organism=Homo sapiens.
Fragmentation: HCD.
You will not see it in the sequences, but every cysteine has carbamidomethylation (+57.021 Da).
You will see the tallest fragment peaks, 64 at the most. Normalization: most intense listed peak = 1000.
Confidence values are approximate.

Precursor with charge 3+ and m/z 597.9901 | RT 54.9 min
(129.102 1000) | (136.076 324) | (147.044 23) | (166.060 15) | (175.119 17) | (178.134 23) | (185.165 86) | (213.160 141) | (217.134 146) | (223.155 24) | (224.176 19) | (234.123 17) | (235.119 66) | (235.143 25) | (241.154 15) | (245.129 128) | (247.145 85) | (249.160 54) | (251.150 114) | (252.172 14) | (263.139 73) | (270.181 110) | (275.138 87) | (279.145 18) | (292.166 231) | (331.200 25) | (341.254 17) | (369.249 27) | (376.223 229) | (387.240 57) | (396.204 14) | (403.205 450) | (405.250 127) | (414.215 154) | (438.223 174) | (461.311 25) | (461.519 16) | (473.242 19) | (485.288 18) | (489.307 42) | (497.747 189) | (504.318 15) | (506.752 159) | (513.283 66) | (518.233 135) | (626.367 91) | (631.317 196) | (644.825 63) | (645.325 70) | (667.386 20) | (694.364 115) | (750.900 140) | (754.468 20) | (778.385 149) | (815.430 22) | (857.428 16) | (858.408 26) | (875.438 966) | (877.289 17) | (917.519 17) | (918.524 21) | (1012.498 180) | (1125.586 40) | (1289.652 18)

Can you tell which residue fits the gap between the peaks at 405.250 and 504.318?
Here the gap is 99.068, a match for valine (V) with its residue mass of 99.068.

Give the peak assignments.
{"y1 +R": 175.12, "y4 +GNG": 403.21, "y5 +D": 518.23, "y6 +I": 631.32, "y7 +F": 778.39, "y8 +P": 875.44, "y8²⁺": 438.22, "y9 +H": 1012.50, "y9²⁺": 506.75, "y10 +I": 1125.59, "y11²⁺ +Y": 644.83, "y12²⁺ +V": 694.36, "y13²⁺ +L": 750.90, "b2 +YK": 292.17, "b3 +L": 405.25, "b4 +V": 504.32, "b5 +Y": 667.39, "b7 +IH": 917.52, "y8-H2O": 857.43, "y8-NH3": 858.41, "y9-H2O²⁺": 497.75, "b2-NH3": 275.14, "b3-H2O": 387.24, "int. LV-CO": 185.17, "int. LV": 213.16, "int. PF-CO": 217.13, "int. IH-CO": 223.16, "int. HP": 235.12, "int. VY-CO": 235.14, "int. PF": 245.13, "int. IH": 251.15, "int. VY": 263.14, "int. KLV": 341.25, "int. LVY": 376.22, "int. YIH": 414.22, "int. PFID": 473.24, "int. LVYI": 489.31, "int. VYIH": 513.28, "immonium Y": 136.08, "y11²⁺ M+1": 645.33}

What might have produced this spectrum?
* YKLVYIHPFIDGNGR, probability 99%

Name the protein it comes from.
Protein adenylyltransferase FICD (FICD, Q9BVA6), residues 357 to 371.